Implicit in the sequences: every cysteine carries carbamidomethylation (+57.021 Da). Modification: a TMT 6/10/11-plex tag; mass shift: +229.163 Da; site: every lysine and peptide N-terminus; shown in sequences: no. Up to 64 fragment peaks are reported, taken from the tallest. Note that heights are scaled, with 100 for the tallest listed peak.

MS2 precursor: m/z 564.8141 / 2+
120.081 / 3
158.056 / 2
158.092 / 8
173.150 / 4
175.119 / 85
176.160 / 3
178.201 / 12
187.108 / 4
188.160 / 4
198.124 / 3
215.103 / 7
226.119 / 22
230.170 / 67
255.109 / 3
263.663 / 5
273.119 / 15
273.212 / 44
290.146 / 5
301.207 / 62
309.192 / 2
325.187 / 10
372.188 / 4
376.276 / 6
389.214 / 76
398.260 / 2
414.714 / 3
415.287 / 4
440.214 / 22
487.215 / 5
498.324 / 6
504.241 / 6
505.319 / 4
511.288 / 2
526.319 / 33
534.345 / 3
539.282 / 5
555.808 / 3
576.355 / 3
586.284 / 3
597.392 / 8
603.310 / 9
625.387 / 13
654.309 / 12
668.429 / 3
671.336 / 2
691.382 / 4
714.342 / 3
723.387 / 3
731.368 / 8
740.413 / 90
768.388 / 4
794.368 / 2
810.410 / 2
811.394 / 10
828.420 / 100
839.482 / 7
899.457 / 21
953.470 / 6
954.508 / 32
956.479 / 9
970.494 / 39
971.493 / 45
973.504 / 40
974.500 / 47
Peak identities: 158.092 -> y(1)-NH3 | 175.119 -> y(1) | 187.108 -> VD-CO internal | 198.124 -> PQ-CO internal | 215.103 -> VD internal | 226.119 -> PQ internal | 230.170 -> whole tag | 273.119 -> y(2)-NH3 | 273.212 -> a(1) | 290.146 -> y(2) | 301.207 -> b(1) | 325.187 -> PQV internal | 372.188 -> y(3)-NH3 | 389.214 -> y(3) | 398.260 -> b(2) | 414.714 -> y(7)++ | 440.214 -> PQVD internal | 487.215 -> y(4)-NH3 | 498.324 -> a(3) | 504.241 -> y(4) | 526.319 -> b(3) | 539.282 -> PQVDV internal | 555.808 -> prec-H2O++ | 586.284 -> y(5)-NH3 | 597.392 -> a(4) | 603.310 -> y(5) | 625.387 -> b(4) | 654.309 -> PQVDVD internal | 714.342 -> y(6)-NH3 | 723.387 -> b(5)-NH3 | 731.368 -> y(6) | 740.413 -> b(5) | 810.410 -> y(7)-H2O | 811.394 -> y(7)-NH3 | 828.420 -> y(7) | 839.482 -> b(6) | 954.508 -> b(7)
Assignment: APQVDVDR, 0.99
Elemental formula: C45[13C]4H82N13[15N]O16 | Calculated monoisotopic mass: 1127.6138 Da | Mass error: -0.1 ppm | Explained intensity: 74% | Cleavages seen: 7 of 7 | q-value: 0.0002 | Precursor neutral mass: 1127.614 Da

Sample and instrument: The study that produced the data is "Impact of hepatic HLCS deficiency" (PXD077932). Species of origin: Mus musculus. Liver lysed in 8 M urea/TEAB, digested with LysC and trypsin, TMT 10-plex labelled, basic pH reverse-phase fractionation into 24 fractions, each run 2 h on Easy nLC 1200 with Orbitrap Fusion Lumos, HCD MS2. Sample details: run type: fraction series; material: liver; genotype: Hlcs floxed; time: 24 h fasted; tmt mix: eGFP-injected control and iCre-injected Hlcs liver knockout; fraction: 10. Protease used: trypsin. Acquisition details: instrument Orbitrap Fusion Lumos, fragmentation HCD.